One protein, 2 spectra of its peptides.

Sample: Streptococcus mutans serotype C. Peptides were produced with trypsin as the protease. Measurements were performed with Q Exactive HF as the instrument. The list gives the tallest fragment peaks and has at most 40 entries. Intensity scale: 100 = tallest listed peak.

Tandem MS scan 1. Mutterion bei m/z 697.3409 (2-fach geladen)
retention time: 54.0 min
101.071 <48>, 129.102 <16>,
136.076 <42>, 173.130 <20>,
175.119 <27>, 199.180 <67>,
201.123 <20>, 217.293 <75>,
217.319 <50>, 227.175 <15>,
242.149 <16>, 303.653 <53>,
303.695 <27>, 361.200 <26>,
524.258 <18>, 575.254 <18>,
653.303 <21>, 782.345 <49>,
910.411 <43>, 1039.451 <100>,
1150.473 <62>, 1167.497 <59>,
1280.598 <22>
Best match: ILQEQEEYWR
How sure: confident, 99%
Competing matches: nothing close
Assigned peaks:
101.071 <48> [imm. Q], 129.102 <16> [?],
136.076 <42> [imm. Y], 173.130 <20> [?],
175.119 <27> [y1], 199.180 <67> [a2],
201.123 <20> [?], 217.293 <75> [?],
217.319 <50> [?], 227.175 <15> [b2],
242.149 <16> [int LQ], 303.653 <53> [?],
303.695 <27> [?], 361.200 <26> [y2],
524.258 <18> [y3], 575.254 <18> [y8-H2O 2+],
653.303 <21> [y4], 782.345 <49> [y5],
910.411 <43> [y6], 1039.451 <100> [y7],
1150.473 <62> [y8-NH3], 1167.497 <59> [y8],
1280.598 <22> [y9]

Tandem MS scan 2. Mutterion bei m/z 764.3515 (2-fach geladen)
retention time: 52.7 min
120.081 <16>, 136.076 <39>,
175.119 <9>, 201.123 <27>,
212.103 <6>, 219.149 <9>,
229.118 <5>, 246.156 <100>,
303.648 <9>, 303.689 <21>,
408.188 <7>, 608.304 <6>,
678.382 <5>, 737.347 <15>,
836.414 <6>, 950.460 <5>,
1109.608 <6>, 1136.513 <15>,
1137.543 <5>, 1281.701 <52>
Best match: DIYGENVETVTC[+57.0215]K
How sure: confident, 99%
Competing matches: nothing close
Assigned peaks:
120.081 <16> [?], 136.076 <39> [imm. Y],
175.119 <9> [?], 201.123 <27> [a2],
212.103 <6> [?], 219.149 <9> [?],
229.118 <5> [b2], 246.156 <100> [?],
303.648 <9> [?], 303.689 <21> [?],
408.188 <7> [y3], 608.304 <6> [y5],
678.382 <5> [?], 737.347 <15> [y6],
836.414 <6> [y7], 950.460 <5> [y8],
1109.608 <6> [?], 1136.513 <15> [y10],
1137.543 <5> [?], 1281.701 <52> [?]

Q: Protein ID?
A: Gramicidin S synthetase (SMU_1341c, Q8DTJ6).

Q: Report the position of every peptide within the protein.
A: DIYGENVETVTCK (21-33), ILQEQEEYWR (996-1005).

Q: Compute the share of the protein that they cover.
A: The protein has 1229 residues and they cover 23 of them (2%).